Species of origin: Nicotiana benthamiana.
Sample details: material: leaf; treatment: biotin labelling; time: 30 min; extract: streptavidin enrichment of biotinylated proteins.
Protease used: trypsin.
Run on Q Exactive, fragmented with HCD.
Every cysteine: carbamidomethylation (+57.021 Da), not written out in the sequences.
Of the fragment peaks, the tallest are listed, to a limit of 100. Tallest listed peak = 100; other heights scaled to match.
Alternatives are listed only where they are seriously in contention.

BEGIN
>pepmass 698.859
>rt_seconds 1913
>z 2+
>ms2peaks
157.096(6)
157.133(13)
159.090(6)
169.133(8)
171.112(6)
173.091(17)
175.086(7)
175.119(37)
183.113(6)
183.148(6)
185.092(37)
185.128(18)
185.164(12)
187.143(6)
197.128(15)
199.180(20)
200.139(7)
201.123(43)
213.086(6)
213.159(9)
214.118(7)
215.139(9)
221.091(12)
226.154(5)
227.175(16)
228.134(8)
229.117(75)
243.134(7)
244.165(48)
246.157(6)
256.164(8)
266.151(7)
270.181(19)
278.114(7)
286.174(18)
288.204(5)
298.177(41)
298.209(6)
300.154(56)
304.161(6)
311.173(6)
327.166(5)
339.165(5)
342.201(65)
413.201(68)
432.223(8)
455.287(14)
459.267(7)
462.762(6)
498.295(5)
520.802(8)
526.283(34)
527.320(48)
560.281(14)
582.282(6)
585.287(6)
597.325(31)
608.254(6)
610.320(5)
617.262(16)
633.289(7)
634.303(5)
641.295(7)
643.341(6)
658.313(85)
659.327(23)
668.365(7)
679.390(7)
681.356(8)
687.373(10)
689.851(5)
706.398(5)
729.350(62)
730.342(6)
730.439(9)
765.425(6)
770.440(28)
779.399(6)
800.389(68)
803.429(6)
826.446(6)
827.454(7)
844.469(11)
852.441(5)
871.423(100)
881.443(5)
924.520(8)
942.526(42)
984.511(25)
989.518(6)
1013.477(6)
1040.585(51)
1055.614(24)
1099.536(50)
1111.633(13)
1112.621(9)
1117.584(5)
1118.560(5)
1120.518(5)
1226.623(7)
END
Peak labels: 175.119 -> y1, 304.161 -> y2, 432.223 -> y3, 658.313 -> y5, 729.350 -> y6, 800.389 -> y7, 871.423 -> y8, 984.511 -> y9, 1099.536 -> y10, 185.092 -> b2, 298.177 -> b3, 413.201 -> b4, 526.283 -> b5, 597.325 -> b6, 668.365 -> b7, 641.295 -> y5-NH3, 157.096 -> a2, 270.181 -> a3, 498.295 -> a5, 689.851 -> precursor-H2O²⁺, 214.118 -> internal-AAA, 256.164 -> internal-IAA, 300.154 -> internal-AID, 311.173 -> internal-AAAP, 342.201 -> internal-IDI
Hits:
1) (ac)-AAIDIAAAPEQER | firm, 99%
Molecular formula: C59H97N17O22; Calculated mass: 1395.6994 Da; Cleavages seen: 10 of 12; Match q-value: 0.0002